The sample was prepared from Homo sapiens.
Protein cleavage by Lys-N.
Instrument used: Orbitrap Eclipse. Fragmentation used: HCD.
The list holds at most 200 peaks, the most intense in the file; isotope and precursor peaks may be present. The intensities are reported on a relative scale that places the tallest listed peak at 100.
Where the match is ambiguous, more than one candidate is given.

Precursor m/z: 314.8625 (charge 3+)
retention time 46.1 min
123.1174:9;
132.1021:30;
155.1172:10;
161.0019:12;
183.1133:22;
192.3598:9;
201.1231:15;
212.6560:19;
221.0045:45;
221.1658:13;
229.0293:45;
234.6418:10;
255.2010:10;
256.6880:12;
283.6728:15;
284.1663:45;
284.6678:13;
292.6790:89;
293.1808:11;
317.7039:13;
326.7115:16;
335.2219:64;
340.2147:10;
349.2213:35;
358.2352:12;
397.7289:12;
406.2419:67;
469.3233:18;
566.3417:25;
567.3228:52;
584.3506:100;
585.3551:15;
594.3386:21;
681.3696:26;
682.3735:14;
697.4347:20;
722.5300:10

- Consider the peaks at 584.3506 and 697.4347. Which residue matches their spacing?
  A gap of 113.0841 fits leucine or isoleucine (L/I), residue mass 113.0841.

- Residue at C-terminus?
  L/I, leucine or isoleucine.

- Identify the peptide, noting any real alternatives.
  #1 KRALDLNL [0.95]

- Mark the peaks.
  132.10 y1+; 283.67 b5-H2O++; 284.17 b5-NH3++; 284.67 b5-NH3++ M+1; 292.68 b5++; 293.18 b5++ M+1; 340.21 b6-H2O++; 349.22 b6++; 397.73 b7-NH3++; 406.24 b7++; 469.32 b4+; 566.34 b5-H2O+; 567.32 b5-NH3+; 584.35 b5+; 585.36 b5+ M+1; 697.43 b6+

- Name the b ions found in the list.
  b4, b5, b6 and b7.

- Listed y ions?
  y1.

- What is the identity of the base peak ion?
  Ion: b5+. m/z: 584.3506. Corresponds to the first 5 residues (KRALD), charge 1+.

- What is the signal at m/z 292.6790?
  At m/z 292.6790 the ion is b5++, which denotes the first 5 residues (KRALD), charge 2+.